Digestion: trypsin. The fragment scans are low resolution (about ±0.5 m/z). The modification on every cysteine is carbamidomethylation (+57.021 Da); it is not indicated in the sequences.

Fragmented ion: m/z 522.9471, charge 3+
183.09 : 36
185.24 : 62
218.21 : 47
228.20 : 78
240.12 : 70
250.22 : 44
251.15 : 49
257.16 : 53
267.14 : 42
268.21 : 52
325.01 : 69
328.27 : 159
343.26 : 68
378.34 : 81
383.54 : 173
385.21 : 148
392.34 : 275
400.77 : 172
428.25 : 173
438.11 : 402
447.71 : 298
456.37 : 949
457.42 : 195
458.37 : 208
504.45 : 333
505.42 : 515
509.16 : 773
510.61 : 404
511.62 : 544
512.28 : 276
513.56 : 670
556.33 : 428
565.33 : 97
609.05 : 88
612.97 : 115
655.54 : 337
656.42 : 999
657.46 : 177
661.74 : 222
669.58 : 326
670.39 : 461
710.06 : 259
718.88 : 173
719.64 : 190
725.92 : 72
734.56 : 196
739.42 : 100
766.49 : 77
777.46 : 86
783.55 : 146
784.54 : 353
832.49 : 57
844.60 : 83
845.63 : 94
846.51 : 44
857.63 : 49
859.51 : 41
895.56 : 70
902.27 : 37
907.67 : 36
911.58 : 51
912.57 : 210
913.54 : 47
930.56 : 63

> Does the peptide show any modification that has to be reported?
The answer is no.

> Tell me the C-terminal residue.
K, that is, lysine.

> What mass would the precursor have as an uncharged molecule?
From (m/z − 1.00728) × 3 we get 1565.819 Da.

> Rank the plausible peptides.
VKDLAQQQFAGYAK
Estimated confidence: 99%

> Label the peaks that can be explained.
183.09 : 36 n/a
185.24 : 62 n/a
218.21 : 47 y2
228.20 : 78 b2
240.12 : 70 n/a
250.22 : 44 n/a
251.15 : 49 n/a
257.16 : 53 n/a
267.14 : 42 n/a
268.21 : 52 n/a
325.01 : 69 n/a
328.27 : 159 b6 2+
343.26 : 68 b3
378.34 : 81 n/a
383.54 : 173 n/a
385.21 : 148 n/a
392.34 : 275 b7 2+
400.77 : 172 n/a
428.25 : 173 n/a
438.11 : 402 y4
447.71 : 298 n/a
456.37 : 949 b4 or b8 2+
457.42 : 195 n/a
458.37 : 208 n/a
504.45 : 333 n/a
505.42 : 515 n/a
509.16 : 773 y5
510.61 : 404 n/a
511.62 : 544 n/a
512.28 : 276 n/a
513.56 : 670 n/a
556.33 : 428 y10 2+
565.33 : 97 b10 2+
609.05 : 88 n/a
612.97 : 115 y11 2+
655.54 : 337 b6
656.42 : 999 y6
657.46 : 177 y6 isotope
661.74 : 222 n/a
669.58 : 326 n/a
670.39 : 461 y12 2+
710.06 : 259 n/a
718.88 : 173 n/a
719.64 : 190 n/a
725.92 : 72 n/a
734.56 : 196 y13 2+
739.42 : 100 n/a
766.49 : 77 n/a
777.46 : 86 n/a
783.55 : 146 b7
784.54 : 353 y7
832.49 : 57 n/a
844.60 : 83 n/a
845.63 : 94 n/a
846.51 : 44 n/a
857.63 : 49 n/a
859.51 : 41 n/a
895.56 : 70 n/a
902.27 : 37 n/a
907.67 : 36 n/a
911.58 : 51 b8
912.57 : 210 y8
913.54 : 47 y8 isotope
930.56 : 63 n/a